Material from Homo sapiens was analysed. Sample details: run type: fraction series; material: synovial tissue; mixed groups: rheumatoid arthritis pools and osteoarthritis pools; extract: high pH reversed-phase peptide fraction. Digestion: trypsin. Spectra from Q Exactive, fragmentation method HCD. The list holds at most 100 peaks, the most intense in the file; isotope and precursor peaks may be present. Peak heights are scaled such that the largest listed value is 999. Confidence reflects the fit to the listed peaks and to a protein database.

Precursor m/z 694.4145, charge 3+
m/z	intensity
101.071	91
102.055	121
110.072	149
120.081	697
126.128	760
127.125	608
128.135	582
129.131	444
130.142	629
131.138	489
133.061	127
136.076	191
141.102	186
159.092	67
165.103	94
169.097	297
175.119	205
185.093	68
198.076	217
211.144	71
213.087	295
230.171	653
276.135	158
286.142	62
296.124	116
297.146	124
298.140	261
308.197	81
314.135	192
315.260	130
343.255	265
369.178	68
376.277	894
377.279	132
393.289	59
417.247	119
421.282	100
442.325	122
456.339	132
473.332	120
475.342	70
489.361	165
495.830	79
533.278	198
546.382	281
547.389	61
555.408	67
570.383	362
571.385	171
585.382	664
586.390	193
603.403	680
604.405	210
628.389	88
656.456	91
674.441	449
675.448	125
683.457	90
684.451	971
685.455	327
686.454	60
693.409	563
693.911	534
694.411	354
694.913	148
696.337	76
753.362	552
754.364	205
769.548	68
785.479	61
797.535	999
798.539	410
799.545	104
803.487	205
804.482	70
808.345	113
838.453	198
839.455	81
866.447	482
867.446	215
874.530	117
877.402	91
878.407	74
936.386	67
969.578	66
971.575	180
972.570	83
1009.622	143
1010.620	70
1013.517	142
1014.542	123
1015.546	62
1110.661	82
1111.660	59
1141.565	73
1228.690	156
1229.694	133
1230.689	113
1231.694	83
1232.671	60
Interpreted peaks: y1 (376.277), y2 (489.361), y3 (546.382), y4 (603.403), y5 (674.441), y6 (803.487), y7 (874.530), y8 (971.575), b1 (343.255), b2 (456.339), b3 (585.382), b4 (684.451), b5 (797.535), b7 (1009.622), b8 (1110.661), y6-H2O (785.479), a1 (315.260), a4 (656.456), p^3+ (694.411), internal-PA-CO (141.102), internal-PA (169.097), internal-PD-CO (185.093), internal-IP (211.144), internal-PD (213.087), internal-PDT-H2O (296.124), internal-PAE (298.140), internal-PDT (314.135), internal-PAEA (369.178), imm. E (102.055), whole tag (230.171), reporter (126.128), reporter (127.125), reporter (128.135), reporter (129.131), reporter (130.142), reporter (131.138), y1 13C (377.279), y3 13C (547.389), b3 13C (586.390), y4 13C (604.405), y5 13C (675.448), b4 13C (685.455), b4 13C2 (686.454), b5 13C (798.539), b5 13C2 (799.545), y8 13C (972.570), b7 13C (1010.620), b8 13C (1111.660)
Ranked matches:
- [+229.1629]-IIEVIPDTPAEAGGLK[+229.1629], probability 99%
Formula: C89[13C]8H163N19[15N]2O28; Calculated mass: 2080.2186 Da; Mass error: +1.5 ppm; Share of listed intensity explained: 63%; Taxon: Homo sapiens; Order taken from the database: P6-D7